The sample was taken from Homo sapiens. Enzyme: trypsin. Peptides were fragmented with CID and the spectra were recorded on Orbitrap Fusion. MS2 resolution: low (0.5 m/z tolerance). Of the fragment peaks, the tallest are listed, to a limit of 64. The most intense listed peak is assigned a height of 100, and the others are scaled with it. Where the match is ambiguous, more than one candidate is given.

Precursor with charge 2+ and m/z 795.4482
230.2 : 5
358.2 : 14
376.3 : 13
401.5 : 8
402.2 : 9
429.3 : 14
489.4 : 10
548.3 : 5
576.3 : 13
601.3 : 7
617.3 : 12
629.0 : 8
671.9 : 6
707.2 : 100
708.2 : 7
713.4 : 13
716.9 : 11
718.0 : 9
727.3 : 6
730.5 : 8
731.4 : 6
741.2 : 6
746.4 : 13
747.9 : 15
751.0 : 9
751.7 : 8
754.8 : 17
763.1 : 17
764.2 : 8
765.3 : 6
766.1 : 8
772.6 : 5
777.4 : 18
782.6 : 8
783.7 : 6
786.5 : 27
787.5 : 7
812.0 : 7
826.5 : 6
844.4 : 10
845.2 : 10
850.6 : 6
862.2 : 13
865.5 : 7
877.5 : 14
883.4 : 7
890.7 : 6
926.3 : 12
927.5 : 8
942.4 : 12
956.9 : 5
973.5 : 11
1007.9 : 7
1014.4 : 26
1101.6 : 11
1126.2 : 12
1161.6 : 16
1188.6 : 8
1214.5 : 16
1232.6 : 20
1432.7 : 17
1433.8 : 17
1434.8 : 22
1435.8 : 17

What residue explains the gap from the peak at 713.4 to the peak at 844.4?
Measured gap 131.0 versus residue mass 131.0: a match to methionine (M).

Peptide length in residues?
The peptide is 9 residues long.

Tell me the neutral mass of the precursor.
1588.882 Da, obtained as 2 × (m/z − 1.00728).

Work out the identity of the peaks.
358.2 (b1), 376.3 (y1), 429.3 (b2), 489.4 (y2), 548.3 (a3), 576.3 (b3), 617.3 (y3), 713.4 (b4), 746.4 (y4), 786.5 (precursor-H2O(2+)), 844.4 (b5), 877.5 (y5), 973.5 (b6), 1014.4 (y6), 1101.6 (b7), 1161.6 (y7), 1214.5 (b8), 1232.6 (y8)

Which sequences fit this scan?
[TMT6plex]-QAFHMEQLK[TMT6plex]
Probability correct: 0.99

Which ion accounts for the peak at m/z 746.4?
The m/z 746.4 peak is y4, meaning the last 4 residues (EQLK), charge 1+.